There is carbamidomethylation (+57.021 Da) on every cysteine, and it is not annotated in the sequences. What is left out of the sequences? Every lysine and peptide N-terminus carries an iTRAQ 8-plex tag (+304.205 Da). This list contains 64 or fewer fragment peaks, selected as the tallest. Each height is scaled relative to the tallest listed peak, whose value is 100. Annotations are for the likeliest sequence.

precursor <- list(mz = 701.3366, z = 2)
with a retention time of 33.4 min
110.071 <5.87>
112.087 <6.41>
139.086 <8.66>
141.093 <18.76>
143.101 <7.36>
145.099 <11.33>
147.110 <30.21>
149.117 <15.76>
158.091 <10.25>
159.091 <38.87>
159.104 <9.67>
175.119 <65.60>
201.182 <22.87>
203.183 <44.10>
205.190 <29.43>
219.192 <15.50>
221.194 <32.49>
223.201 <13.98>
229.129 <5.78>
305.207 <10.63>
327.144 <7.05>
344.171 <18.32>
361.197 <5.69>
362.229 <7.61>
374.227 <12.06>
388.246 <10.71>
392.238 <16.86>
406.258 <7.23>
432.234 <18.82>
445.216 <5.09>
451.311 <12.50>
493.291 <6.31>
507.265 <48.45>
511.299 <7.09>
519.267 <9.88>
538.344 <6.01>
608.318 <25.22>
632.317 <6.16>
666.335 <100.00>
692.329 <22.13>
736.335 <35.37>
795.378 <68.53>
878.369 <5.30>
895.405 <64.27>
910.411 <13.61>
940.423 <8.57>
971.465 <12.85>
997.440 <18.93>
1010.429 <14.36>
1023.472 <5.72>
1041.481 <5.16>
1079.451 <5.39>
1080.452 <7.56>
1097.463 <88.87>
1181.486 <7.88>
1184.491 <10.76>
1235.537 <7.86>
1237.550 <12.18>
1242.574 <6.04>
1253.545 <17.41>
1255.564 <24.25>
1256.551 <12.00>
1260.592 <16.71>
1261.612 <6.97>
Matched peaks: 175.119: y1+; 361.197: y2+; 519.267: y4+; 666.335: y5+; 895.405: y8+; 1010.429: y9+; 392.238: b1+; 507.265: b2+; 736.335: b5+; 940.423: b7+; 1041.481: b8+; 158.091: y1-NH3+; 344.171: y2-NH3+; 445.216: y3-NH3+; 878.369: y8-NH3+; 1023.472: b8-H2O+; 692.329: p-H2O++; 112.087: R-NH3 immonium; 159.091: W immonium
Best match: SDGGDFGTWR
Posterior probability: 99%
Mods: only the fixed ones
Chemical formula: C54[13C]7H88N17[15N]O20
Theoretical neutral mass: 1400.6627 Da
Error: -2.9 ppm
Cleavages seen: 7 of 9
Source protein: Putative vitelline membrane outer layer protein 1-like (C7M84_024058, A0A423U2A3)
Protein positions: 203-212
Organism: Penaeus vannamei
Termini: one end was not made by the enzyme
Order taken from the database: G3-D5

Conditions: The sample derives from Penaeus vannamei. Digested with trypsin. Spectra from Q Exactive HF.